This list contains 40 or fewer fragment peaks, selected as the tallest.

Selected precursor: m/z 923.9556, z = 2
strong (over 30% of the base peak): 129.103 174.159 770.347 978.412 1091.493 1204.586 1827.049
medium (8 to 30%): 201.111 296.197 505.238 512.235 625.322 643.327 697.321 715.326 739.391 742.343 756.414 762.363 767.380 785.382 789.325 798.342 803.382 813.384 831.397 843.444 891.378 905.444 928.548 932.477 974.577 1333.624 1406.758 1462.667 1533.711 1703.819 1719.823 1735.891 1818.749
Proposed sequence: LSLAEEILSEQESENR
Reliability: 0.99
Molecular formula: C76H127N21O32; Theoretical neutral mass: 1845.8956 Da; Matched intensity: 41%; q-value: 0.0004
Peak identities: 978.412 [y8], 1091.493 [y9], 1204.586 [y10], 1333.624 [y11], 1462.667 [y12], 891.378 [y7], 643.327 [b6], 296.197 [b3-H2O], 625.322 [b6-H2O], 756.414 [b7], 1533.711 [y13], 505.238 [y4]

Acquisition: The digest was prepared with trypsin.